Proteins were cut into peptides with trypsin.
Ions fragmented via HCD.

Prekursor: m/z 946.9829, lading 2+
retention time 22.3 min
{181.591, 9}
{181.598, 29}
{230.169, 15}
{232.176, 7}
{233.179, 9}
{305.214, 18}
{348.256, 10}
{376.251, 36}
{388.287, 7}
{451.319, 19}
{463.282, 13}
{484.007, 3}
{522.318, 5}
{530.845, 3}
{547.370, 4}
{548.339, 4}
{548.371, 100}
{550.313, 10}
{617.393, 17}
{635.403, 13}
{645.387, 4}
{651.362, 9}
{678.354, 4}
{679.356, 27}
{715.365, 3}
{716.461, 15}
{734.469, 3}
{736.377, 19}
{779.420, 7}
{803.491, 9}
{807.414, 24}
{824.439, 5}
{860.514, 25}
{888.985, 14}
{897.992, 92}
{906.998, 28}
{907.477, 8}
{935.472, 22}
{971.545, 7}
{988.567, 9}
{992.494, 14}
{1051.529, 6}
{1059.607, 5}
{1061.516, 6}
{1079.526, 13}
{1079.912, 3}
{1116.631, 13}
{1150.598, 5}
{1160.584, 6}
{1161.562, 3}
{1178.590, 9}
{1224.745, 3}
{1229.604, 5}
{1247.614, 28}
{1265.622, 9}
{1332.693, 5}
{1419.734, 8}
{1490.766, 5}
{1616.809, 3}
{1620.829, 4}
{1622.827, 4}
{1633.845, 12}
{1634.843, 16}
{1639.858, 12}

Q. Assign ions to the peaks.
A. 451.319 = y1; 548.371 = y2; 715.365 = y3; 376.251 = b1; 463.282 = b2; 550.313 = b3; 679.356 = b4; 736.377 = b5; 807.414 = b6; 935.472 = b7; 992.494 = b8; 1079.526 = b9; 1178.590 = b10; 617.393 = y3-H3PO4; 716.461 = y4-H3PO4; 803.491 = y5-H3PO4; 860.514 = y6-H3PO4; 988.567 = y7-H3PO4; 1059.607 = y8-H3PO4; 1116.631 = y9-H3PO4; 1332.693 = y11-H3PO4; 1419.734 = y12-H3PO4; 1061.516 = b9-H2O; 1160.584 = b10-H2O; 1161.562 = b10-NH3; 1247.614 = b11-H3PO4; 348.256 = a1; 522.318 = a3; 651.362 = a4; 779.420 = a6; 907.477 = a7; 1051.529 = a9; 1150.598 = a10; 897.992 = parent-H3PO4^2; 305.214 = whole tag

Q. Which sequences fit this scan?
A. (tmtpro)-ASSEGAQGSVS(ph)PK(tmtpro) (very high, 99%)

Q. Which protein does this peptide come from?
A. LIM domain-binding protein 3 (Ldb3, Q9JKS4), residues 169 to 181.

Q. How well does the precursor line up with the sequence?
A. Computed m/z 946.9842, giving -1.3 ppm error.

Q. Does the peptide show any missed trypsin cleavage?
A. Count: 0.